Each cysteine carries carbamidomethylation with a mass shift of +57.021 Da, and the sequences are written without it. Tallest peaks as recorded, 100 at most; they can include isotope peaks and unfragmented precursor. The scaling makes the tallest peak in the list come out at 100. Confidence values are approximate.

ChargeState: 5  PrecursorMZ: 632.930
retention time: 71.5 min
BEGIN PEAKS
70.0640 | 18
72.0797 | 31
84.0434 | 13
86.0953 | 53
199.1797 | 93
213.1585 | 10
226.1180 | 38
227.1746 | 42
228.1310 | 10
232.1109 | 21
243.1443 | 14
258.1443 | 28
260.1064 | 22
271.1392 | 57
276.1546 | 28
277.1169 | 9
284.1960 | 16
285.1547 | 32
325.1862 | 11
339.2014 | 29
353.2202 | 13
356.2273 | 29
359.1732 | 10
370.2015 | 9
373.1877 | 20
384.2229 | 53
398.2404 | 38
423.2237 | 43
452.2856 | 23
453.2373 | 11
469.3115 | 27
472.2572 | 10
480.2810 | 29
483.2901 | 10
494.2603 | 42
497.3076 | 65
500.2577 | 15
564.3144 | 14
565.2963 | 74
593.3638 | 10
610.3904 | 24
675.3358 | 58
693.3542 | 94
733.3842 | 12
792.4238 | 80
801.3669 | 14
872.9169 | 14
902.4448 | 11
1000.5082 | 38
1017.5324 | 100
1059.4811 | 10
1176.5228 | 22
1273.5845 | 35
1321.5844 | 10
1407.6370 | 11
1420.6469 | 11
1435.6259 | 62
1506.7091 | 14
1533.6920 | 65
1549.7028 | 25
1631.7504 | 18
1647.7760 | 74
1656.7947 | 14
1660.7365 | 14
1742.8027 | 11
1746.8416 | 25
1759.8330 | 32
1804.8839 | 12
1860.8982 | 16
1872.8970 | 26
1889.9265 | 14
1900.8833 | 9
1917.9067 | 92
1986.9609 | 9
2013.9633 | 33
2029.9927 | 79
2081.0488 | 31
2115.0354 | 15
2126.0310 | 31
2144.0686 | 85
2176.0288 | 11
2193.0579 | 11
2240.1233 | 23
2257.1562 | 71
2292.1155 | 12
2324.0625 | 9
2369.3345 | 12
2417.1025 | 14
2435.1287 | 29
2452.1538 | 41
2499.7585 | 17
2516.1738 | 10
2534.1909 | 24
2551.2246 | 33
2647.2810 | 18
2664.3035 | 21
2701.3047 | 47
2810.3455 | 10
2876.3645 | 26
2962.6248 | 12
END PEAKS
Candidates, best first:
  LLGNVLVCVLAHHFGHDFNPQVQAAFQ[Deamidated]K (99%)
Formula: C145H218N40O38S | Matched intensity: 53% | Bonds covered: 15 of 27 | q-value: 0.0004 | Measured neutral mass: 3159.614 Da
Annotated peaks: 276.15 -> y2 +Q[Deamidated]K, 423.22 -> y3 +F, 494.26 -> y4 +A, 565.30 -> y5 +A, 693.35 -> y6 +Q, 792.42 -> y7 +V, 1017.53 -> y9 +PQ, 2193.06 -> y19, 2292.12 -> y20 +V, 2452.15 -> y21 +C, 2551.22 -> y22 +V, 2664.30 -> y23 +L, 227.17 -> b2 +LL, 284.20 -> b3 +G, 398.24 -> b4 +N, 497.31 -> b5 +V, 610.39 -> b6 +L, 2144.07 -> b19, 258.14 -> y2-H2O, 1000.51 -> y9-NH3, 2176.03 -> y19-NH3, 2435.13 -> y21-NH3, 2534.19 -> y22-NH3, 2647.28 -> y23-NH3, 480.28 -> b5-NH3, 593.36 -> b6-NH3, 199.18 -> a2, 469.31 -> a5, 213.16 -> VL internal, 226.12 -> PQ internal, 232.11 -> VC-CO internal, 260.11 -> VC internal, 271.14 -> GNV internal, 277.12 -> FQ[Deamidated] internal, 285.15 -> LGN internal, 325.19 -> PQV internal, 359.17 -> VCV internal, 373.19 -> LVC internal, 384.22 -> LGNV internal, 472.26 -> VLVC internal, 70.06 -> immonium P, 72.08 -> immonium V, 84.04 -> immonium Q-NH3, 86.10 -> immonium L/I

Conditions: Digestion protease: trypsin. MS used: timsTOF HT.